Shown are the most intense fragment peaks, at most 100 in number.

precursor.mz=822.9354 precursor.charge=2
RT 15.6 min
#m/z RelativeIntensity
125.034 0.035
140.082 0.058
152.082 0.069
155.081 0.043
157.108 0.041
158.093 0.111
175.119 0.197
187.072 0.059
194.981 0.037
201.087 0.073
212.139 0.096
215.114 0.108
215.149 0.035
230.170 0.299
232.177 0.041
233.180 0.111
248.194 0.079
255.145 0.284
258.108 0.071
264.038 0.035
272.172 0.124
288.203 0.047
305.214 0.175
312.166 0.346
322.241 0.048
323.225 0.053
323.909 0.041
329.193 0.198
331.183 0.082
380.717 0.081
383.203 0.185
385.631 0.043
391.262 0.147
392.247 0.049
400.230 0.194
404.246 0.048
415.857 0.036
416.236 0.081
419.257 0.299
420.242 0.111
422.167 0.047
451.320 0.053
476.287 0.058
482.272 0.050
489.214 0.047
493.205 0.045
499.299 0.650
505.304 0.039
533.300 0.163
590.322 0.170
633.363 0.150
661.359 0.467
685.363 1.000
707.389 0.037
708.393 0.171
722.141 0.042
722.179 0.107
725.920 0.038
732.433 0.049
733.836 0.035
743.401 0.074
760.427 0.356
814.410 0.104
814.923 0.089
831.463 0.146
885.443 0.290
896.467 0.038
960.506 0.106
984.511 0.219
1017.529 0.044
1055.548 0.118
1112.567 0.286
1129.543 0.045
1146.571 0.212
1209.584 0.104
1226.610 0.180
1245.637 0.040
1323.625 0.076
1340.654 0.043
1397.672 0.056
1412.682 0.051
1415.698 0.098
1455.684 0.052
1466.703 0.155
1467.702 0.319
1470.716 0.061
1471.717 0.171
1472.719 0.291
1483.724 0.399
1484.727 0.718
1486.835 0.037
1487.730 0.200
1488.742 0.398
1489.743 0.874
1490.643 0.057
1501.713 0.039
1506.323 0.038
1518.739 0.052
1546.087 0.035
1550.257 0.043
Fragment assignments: 175.12 y1, 272.17 y2, 329.19 y3, 400.23 y4, 499.30 y5, 685.36 y7, 814.41 y8, 885.44 y9, 984.51 y10, 1055.55 y11, 1112.57 y12, 1226.61 y13, 419.26 b1, 533.30 b2, 590.32 b3, 661.36 b4, 760.43 b5, 831.46 b6, 960.51 b7, 1017.53 b8, 1146.57 b9, 1245.64 b10, 157.11 y1-H2O, 158.09 y1-NH3, 255.15 y2-NH3, 312.17 y3-NH3, 383.20 y4-NH3, 482.27 y5-NH3, 1209.58 y13-NH3, 743.40 b5-NH3, 1129.54 b9-NH3, 391.26 a1, 505.30 a2, 633.36 a4, 732.43 a5, 155.08 int(GP), 187.07 int(EG), 201.09 int(AE), 258.11 int(AEG), 305.21 cleaved tag
Candidate: [+304.2071]-NNGAVAEGEVAGPR
P(correct): 0.99
Close rivals: n/a
Modifications: a TMTpro tag on the N-terminus | Intensity explained: 53% | Bonds covered: 13 of 13 | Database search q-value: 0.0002 | Species: Rattus norvegicus | Residues whose order the peaks leave open: none

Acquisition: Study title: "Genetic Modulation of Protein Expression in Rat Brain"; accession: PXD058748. Sample origin: Rattus norvegicus. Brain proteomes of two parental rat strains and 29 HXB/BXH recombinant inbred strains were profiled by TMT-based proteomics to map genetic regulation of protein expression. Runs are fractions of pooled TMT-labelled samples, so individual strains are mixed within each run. Sample conditions: material: whole brain. Digestion enzyme: trypsin. MS2 spectra: HCD, acquired on Orbitrap Fusion.